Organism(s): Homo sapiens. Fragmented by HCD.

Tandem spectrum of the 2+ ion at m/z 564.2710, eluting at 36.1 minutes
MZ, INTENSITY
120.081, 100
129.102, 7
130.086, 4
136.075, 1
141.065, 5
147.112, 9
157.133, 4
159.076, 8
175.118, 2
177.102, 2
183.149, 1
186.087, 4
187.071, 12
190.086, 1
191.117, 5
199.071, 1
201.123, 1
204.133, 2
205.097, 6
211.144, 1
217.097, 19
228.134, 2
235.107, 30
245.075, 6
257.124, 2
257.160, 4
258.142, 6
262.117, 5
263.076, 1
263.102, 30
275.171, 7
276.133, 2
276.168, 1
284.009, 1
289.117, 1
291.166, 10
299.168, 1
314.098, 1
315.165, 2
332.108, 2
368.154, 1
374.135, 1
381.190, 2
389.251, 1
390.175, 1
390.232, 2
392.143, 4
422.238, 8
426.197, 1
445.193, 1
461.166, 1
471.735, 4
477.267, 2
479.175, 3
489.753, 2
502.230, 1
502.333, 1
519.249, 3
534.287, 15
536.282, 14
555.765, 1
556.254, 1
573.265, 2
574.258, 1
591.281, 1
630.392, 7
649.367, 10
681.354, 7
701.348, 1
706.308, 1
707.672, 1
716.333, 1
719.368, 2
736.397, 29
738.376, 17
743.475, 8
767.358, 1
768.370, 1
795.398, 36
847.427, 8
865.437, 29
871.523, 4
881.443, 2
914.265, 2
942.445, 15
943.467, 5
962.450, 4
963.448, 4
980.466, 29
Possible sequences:
#1 FDESLNFQK - confident
Formula: C51H74N12O17 | Monoisotopic mass: 1126.5295 Da | Error: -1.8 ppm | Intensity explained: 61% | Bond coverage: 8 of 8 | Organism: Homo sapiens | Precursor neutral mass: 1126.527 Da
Fragment annotation:
mz,ion
120.081,imm. F
129.102,y1-H2O
130.086,y1-NH3
147.112,y1
201.123,int(SL)
228.134,int(LN)
235.107,a2
245.075,int(DE)
257.160,y2-H2O
258.142,y2-NH3
262.117,int(NF)
263.102,b2
275.171,y2
276.133,int(FQ)
314.098,int(DES-H2O)
315.165,int(SLN)
332.108,int(DES)
374.135,b3-H2O
390.175,int(NFQ)
392.143,b3
422.238,y3
445.193,int(DESL)
461.166,b4-H2O
479.175,b4
519.249,y4-NH3
536.282,y4
555.765,precursor-NH3++
649.367,y5
706.308,b6
719.368,y6-NH3
736.397,y6
847.427,y7-H2O
865.437,y7
962.450,y8-H2O
963.448,y8-NH3
980.466,y8